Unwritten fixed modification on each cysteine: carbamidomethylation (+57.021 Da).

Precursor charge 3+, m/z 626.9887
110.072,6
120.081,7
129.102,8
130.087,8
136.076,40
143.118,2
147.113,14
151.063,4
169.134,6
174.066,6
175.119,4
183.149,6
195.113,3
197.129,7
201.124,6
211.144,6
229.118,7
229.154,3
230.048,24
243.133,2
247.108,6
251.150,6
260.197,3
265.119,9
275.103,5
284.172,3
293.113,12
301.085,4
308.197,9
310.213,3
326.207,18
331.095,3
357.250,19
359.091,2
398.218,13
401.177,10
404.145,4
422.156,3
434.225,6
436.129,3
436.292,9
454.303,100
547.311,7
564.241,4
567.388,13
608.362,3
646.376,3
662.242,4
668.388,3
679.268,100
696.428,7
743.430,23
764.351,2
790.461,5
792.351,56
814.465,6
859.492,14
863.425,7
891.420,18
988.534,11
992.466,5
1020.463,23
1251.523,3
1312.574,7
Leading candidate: REDYDIVEYELPPLK
Confidence in the match: secure, 99%
Alternatives: -
Formula: C86H131N19O28
Calculated mass: 1877.9411 Da
Intensity explained: 74%
Bonds covered: 12 of 14
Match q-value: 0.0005
Fragment annotation:
* 147.113 = y1
* 260.197 = y2
* 357.250 = y3
* 454.303 = y4
* 567.388 = y5
* 696.428 = y6
* 859.492 = y7
* 988.534 = y8
* 401.177 = b3
* 564.241 = b4
* 679.268 = b5
* 792.351 = b6
* 891.420 = b7
* 1020.463 = b8
* 1312.574 = b10
* 129.102 = y1-H2O
* 130.087 = y1-NH3
* 436.292 = y4-H2O
* 662.242 = b5-NH3
* 863.425 = a7
* 992.466 = a8
* 183.149 = int LP-CO
* 195.113 = int PP
* 201.124 = int DI-CO
* 211.144 = int LP
* 229.118 = int DI
* 243.133 = int EL
* 265.119 = int EY-CO
* 275.103 = int EY-H2O
* 293.113 = int EY
* 308.197 = int LPP
* 404.145 = int EYE-H2O
* 422.156 = int EYE
* 136.076 = imm(Y)

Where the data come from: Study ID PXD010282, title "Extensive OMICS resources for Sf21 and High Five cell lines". Species in the dataset: Spodoptera frugiperda and Trichoplusia ni. The sample: strain: Sf21; material: cells; extract: tryptic peptides, high pH reversed-phase prefractionated; method: MaxQuant Andromeda peak list, HCD FTMS. Proteins were subjected to digestion with trypsin. Note that fragments of known charge are reported as if singly charged.